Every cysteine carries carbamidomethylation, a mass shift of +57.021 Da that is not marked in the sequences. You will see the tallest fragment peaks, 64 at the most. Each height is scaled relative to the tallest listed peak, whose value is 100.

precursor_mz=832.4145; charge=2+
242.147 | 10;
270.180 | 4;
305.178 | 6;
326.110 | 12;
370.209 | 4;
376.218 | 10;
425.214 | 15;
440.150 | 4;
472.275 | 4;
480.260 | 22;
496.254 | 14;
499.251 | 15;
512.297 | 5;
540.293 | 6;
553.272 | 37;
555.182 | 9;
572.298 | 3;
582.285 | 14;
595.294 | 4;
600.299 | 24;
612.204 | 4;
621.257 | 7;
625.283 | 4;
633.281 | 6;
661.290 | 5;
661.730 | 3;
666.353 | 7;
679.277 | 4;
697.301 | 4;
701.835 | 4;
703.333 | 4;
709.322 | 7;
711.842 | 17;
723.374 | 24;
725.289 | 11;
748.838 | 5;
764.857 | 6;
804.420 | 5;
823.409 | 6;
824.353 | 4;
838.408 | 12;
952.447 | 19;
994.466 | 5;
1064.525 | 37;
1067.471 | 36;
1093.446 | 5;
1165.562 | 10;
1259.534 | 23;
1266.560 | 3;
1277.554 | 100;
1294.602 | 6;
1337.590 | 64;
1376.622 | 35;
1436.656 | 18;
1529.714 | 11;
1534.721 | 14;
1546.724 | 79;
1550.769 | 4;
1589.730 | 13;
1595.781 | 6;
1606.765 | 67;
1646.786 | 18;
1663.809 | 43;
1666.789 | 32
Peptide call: LQQETPDDYVVATGK, probability 75%
Observed mass: 1662.814 Da
Peak assignments:
1663.81: p
1064.53: y10
600.30: b5
711.84: y13^2+
499.25: b4
582.29: b5-H2O
1165.56: y11
242.15: b2
376.22: y4
823.41: p-H2O^2+
1294.60: y12
305.18: y3
370.21: b3
703.33: y13-NH3^2+

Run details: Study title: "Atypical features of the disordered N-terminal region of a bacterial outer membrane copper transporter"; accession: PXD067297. The sample comes from Caulobacter vibrioides NA1000. Conditions of this sample: strain: NA1000; medium: PYE. The proteins were cleaved with trypsin. Analysis was carried out on timsTOF Pro.